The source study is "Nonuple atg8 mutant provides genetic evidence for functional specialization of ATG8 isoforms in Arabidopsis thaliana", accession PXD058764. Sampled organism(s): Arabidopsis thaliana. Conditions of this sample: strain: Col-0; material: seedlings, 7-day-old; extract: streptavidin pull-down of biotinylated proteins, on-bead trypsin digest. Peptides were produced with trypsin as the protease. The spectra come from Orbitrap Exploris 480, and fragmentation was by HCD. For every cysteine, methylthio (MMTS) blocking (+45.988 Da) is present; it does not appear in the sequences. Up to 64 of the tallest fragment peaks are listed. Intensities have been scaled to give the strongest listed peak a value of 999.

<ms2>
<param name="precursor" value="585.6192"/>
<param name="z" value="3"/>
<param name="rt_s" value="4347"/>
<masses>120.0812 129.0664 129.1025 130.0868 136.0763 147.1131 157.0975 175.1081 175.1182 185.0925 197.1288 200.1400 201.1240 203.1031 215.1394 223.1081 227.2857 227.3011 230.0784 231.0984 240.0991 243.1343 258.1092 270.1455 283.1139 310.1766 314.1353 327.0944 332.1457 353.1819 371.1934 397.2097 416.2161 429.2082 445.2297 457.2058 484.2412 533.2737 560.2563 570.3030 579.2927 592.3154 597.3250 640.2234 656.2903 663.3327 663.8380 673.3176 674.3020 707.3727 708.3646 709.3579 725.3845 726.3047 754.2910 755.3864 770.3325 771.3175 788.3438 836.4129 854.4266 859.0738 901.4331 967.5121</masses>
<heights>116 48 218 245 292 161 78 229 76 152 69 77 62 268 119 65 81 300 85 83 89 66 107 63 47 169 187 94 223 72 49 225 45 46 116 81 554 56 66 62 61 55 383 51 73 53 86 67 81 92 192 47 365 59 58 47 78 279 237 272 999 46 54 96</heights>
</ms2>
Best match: TTEIDNNIEQISSYK - 0.99
Modified residues: none
Elemental formula: C74H119N19O30
Intensity explained: 79%
Bond coverage: 13 of 14
From protein: Keratin, type I cytoskeletal 10 (KRT10, P13645)
Protein positions: 348-362
Organism: Homo sapiens
Neutral mass: 1753.836 Da
Order not shown by the fragments: none
Peaks accounted for: 147.11 y1, 310.18 y2, 397.21 y3, 484.24 y4, 597.33 y5, 725.38 y6, 854.43 y7, 967.51 y8, 203.10 b2, 332.15 b3, 445.23 b4, 560.26 b5, 674.30 b6, 788.34 b7, 901.43 b8, 129.10 y1-H2O, 130.09 y1-NH3, 707.37 y6-H2O, 708.36 y6-NH3, 836.41 y7-H2O, 185.09 b2-H2O, 314.14 b3-H2O, 656.29 b6-H2O, 770.33 b7-H2O, 771.32 b7-NH3, 175.11 a2, 201.12 int IS, 215.14 int EI-CO, 230.08 int DN, 231.10 int TE, 240.10 int EQ-H2O, 243.13 int EI, 258.11 int EQ, 353.18 int IEQ-H2O, 371.19 int IEQ, 416.22 int QISS, 457.21 int IDNN, 136.08 immonium Y